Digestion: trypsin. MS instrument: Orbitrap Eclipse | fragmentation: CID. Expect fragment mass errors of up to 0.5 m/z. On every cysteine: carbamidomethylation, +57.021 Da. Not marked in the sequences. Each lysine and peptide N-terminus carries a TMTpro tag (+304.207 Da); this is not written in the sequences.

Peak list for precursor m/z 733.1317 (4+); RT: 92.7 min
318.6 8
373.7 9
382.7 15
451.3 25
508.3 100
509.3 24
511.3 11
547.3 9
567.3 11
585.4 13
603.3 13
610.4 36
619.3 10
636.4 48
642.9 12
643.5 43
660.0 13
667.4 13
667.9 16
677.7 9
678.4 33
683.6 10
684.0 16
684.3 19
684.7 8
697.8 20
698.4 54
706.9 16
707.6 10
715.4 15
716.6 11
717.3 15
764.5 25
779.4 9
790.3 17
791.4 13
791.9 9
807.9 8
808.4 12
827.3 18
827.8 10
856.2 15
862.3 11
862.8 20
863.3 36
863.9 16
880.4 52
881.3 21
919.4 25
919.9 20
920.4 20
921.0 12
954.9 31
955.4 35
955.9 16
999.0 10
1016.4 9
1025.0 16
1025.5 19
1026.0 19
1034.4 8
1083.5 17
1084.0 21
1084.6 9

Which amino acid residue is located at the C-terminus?
Lysine, i.e. K.

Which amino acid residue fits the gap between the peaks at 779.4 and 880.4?
The peaks are 101.0 apart, matching threonine (T) with residue mass 101.0.

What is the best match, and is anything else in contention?
FDPDTPLEETM[Oxidation]GALASAVQQGK (99%)

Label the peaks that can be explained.
m/z 451.3: y1
m/z 508.3: y2
m/z 636.4: y3
m/z 318.6: y3++
m/z 764.5: y4
m/z 511.3: y7++
m/z 603.3: y9++
m/z 667.9: y11++
m/z 856.2: y14++
m/z 567.3: b2
m/z 779.4: b4
m/z 880.4: b5
m/z 610.4: b8++
m/z 827.3: b12++
m/z 919.4: b14++
m/z 955.4: b15++
m/z 999.0: b16++
m/z 1083.5: b18++
m/z 619.3: y3-NH3
m/z 863.3: b13++ or y5
m/z 509.3: y2 isotope
m/z 881.3: b5 isotope

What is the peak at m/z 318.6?
m/z 318.6 is assigned as y3++, that is, the last 3 residues (QGK), charge 2+.

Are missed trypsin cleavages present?
None.

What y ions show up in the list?
y1, y2, y3, y4, y7, y9, y11 and y14.